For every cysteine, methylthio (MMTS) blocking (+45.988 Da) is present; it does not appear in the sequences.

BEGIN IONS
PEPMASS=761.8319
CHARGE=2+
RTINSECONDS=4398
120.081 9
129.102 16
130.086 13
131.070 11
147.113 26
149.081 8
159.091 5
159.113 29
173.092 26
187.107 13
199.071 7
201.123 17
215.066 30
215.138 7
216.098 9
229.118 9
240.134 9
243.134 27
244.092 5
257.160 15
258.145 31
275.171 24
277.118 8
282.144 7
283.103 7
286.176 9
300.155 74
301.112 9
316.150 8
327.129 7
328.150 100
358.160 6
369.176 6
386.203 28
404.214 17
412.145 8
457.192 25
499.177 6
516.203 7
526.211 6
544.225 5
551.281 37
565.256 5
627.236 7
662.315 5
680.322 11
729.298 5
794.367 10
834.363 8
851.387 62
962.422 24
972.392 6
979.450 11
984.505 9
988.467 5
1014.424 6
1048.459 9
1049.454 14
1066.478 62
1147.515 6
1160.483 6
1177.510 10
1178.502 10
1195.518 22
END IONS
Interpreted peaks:
* 328.150 = b(3)
* 300.155 = a(3)
* 1066.478 = y(9)
* 851.387 = y(7)
* 551.281 = y(4)
* 258.145 = y(2)-17
* 215.066 = b(2)
* 386.203 = y(3)-18
* 243.134 = internal LE
* 147.113 = y(1)
* 457.192 = b(4)
* 275.171 = y(2)
* 962.422 = y(8)-17
* 1195.518 = y(10)
* 404.214 = y(3)
* 201.123 = internal DL-28
* 129.102 = y(1)-18
* 257.160 = y(2)-18
* 1049.454 = y(9)-17
* 130.086 = y(1)-17
* 979.450 = y(8)
* 680.322 = y(5)
* 1178.502 = y(10)-17
* 794.367 = y(6)
* 1177.510 = y(10)-18
* 229.118 = internal DL
* 301.112 = internal GNE
* 216.098 = internal SQ
* 1048.459 = y(9)-18
* 120.081 = immonium F
* 834.363 = y(7)-17
* 277.118 = internal EF
* 283.103 = internal GNE-18
* 215.138 = internal LE-28
* 358.160 = internal DLE
* 972.392 = b(9)
* 526.211 = b(5)-18
* 729.298 = b(7)
* 544.225 = b(5)
* 244.092 = internal NE
* 662.315 = y(5)-18
Sequence: [Acetyl]-GDLESQGNEFEQK, 0.99
Molecular formula: C63H95N17O27
Cleavages seen: 11 of 12
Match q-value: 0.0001
Precursor neutral mass: 1521.649 Da

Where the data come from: Source species: Marchantia polymorpha. The digestion used trypsin. Spectra were recorded on Orbitrap Exploris 480 using HCD fragmentation.